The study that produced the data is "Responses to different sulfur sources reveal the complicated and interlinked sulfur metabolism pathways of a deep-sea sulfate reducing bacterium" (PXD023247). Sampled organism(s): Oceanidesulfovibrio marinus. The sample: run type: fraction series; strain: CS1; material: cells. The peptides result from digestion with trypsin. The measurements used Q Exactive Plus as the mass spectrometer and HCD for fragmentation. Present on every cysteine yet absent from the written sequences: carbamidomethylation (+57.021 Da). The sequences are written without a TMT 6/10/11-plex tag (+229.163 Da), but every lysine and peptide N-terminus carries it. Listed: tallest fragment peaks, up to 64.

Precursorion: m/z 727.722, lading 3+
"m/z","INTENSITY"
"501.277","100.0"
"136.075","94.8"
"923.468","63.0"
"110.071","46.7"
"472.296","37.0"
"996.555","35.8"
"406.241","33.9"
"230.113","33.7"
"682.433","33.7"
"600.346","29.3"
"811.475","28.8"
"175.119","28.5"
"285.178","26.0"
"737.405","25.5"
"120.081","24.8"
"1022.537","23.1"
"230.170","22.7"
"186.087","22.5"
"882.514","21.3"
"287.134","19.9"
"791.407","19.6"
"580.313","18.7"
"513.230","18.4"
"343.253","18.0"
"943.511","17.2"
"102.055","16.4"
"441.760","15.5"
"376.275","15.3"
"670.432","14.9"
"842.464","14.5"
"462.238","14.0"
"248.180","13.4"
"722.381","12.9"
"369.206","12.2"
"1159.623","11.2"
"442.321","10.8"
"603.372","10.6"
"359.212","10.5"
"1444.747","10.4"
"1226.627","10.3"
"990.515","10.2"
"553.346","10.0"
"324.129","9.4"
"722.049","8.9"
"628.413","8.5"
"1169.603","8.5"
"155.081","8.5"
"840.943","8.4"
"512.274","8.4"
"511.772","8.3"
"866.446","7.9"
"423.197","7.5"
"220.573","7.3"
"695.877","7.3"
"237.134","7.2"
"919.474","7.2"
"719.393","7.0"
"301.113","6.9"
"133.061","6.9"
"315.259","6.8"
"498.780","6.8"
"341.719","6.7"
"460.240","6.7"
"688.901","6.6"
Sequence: ELPIEANYVGEHVPTQR, almost certain, 99%
Mods: only the fixed ones; Formula: C94[13C]4H154N25[15N]O30; Theoretical neutral mass: 2180.1429 Da; Matched intensity: 68%; Backbone bonds with an ion: 13 of 16; Precursor neutral mass: 2180.144 Da; Order not shown by the fragments: P3-I4, P14-Q16
Peak assignments: 501.277 -> y4, 136.075 -> Y immonium, 923.468 -> y8, 110.071 -> H immonium, 472.296 -> b2, 996.555 -> b7, 230.113 -> TQ internal, 682.433 -> b4, 600.346 -> y5, 811.475 -> b5, 175.119 -> y1, 737.405 -> y6, 1022.537 -> y9, 230.170 -> cleaved tag, 186.087 -> AN internal, 882.514 -> b6, 791.407 -> b12++, 102.055 -> E immonium, 462.238 -> y8++, 722.381 -> precursor-NH3+++ isotope, 369.206 -> y6++, 1159.623 -> b8, 359.212 -> b1, 1444.747 -> b11, 324.129 -> GEH internal, 722.049 -> precursor-NH3+++, 840.943 -> b13++, 512.274 -> y9++ isotope, 511.772 -> y9++, 866.446 -> y7, 423.197 -> VGEH internal, 237.134 -> HV internal, 719.393 -> y6-H2O